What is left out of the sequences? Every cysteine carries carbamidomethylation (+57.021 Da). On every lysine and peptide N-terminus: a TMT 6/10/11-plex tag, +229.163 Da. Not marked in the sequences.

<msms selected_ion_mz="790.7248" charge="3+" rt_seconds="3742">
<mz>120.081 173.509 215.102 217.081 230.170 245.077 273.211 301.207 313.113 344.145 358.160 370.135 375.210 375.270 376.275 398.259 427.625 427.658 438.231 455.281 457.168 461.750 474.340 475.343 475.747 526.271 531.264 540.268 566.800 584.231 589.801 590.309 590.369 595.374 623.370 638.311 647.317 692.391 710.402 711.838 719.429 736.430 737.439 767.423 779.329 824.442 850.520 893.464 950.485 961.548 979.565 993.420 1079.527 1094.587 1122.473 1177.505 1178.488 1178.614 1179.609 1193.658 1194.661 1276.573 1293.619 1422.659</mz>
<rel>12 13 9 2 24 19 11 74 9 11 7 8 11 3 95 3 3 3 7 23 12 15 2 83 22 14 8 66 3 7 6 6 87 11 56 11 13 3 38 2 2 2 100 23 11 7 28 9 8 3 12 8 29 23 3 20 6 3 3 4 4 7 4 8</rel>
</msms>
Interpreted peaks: {"y1": 376.275, "y2": 475.343, "y3": 590.369, "y4": 737.439, "y5": 850.520, "y6": 979.565, "y7": 1094.587, "y8": 1193.658, "b1": 301.207, "b2": 398.259, "b3": 455.281, "b5": 623.370, "b6": 710.402, "b7": 767.423, "b8": 824.442, "b11": 1177.505, "b12": 1276.573, "y4-H2O": 719.429, "y6-H2O": 961.548, "b6-H2O": 692.391, "b9-H3PO4": 893.464, "b10-H3PO4": 950.485, "b11-H3PO4": 1079.527, "b13-H3PO4": 1293.619, "b14-H3PO4": 1422.659, "a1": 273.211, "a5": 595.374, "internal-VD": 215.102, "internal-DE-CO": 217.081, "internal-DE": 245.077, "internal-EVD": 344.145, "internal-DEL": 358.160, "immonium F": 120.081, "intact tag": 230.170, "y8 M+1": 1194.661}
Sequence: APGPASGGS(+79.97)GEVDELFDVK (99%)
PTMs: phosphorylation on S9 | Calculated monoisotopic mass: 2369.1558 Da | Precursor mass error: -1.3 ppm | Matched intensity: 75% | Source protein: Coatomer subunit epsilon (COPE, O14579) | Location: 5-23 | Order not fixed by the main ion series: P4-A5, S9-E11

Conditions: Species of origin: Homo sapiens. Sample conditions: material: pituitary tumour tissue; clinical group: non-functioning pituitary tumour; extract: TiO2 phosphopeptide enrichment; tmt channels: non-invasive/non-recurrent (126), invasive (127, 129), recurrent (130); fraction: bRPLC fraction 10. Cleaved with trypsin. Fragment spectra were generated by HCD and measured on LTQ Orbitrap.